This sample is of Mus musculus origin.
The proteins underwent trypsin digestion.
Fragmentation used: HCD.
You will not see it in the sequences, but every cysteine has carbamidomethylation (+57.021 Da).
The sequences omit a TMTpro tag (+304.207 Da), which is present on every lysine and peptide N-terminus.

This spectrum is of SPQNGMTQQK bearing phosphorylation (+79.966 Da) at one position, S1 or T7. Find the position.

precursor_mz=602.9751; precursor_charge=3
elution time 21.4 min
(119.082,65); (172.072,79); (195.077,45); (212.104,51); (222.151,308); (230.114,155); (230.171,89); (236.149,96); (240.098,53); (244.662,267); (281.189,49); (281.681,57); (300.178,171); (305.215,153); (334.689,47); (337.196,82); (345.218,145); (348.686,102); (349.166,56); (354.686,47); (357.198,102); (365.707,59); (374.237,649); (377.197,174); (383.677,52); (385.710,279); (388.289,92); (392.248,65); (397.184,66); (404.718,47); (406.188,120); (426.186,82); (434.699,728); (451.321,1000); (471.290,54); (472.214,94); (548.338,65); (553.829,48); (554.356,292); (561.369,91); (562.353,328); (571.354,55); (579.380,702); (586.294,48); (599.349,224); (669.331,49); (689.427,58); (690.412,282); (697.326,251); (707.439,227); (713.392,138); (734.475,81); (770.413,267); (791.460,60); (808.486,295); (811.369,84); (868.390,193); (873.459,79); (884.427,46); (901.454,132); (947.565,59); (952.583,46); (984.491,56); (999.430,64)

It is on S1, making the peptide S(ph)PQNGMTQQK. The ion evidence from b3 at 697.326, y4 at 808.486 and b5 at 868.390 matches a modified S1 and not a modification on T7.

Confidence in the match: 99%
Labelled peaks:
451.321  y1
579.380  y2
707.439  y3
808.486  y4
472.214  b1
697.326  b3
811.369  b4
868.390  b5
999.430  b6
561.369  y2-H2O
562.353  y2-NH3
281.681  y2-NH3++
689.427  y3-H2O
690.412  y3-NH3
791.460  y4-NH3
471.290  b2-H3PO4
599.349  b3-H3PO4
713.392  b4-H3PO4
770.413  b5-H3PO4
901.454  b6-H3PO4
669.331  a3
172.072  internal NG
212.104  internal TQ-H2O
230.114  internal TQ
397.184  internal PQNG
305.215  cleaved tag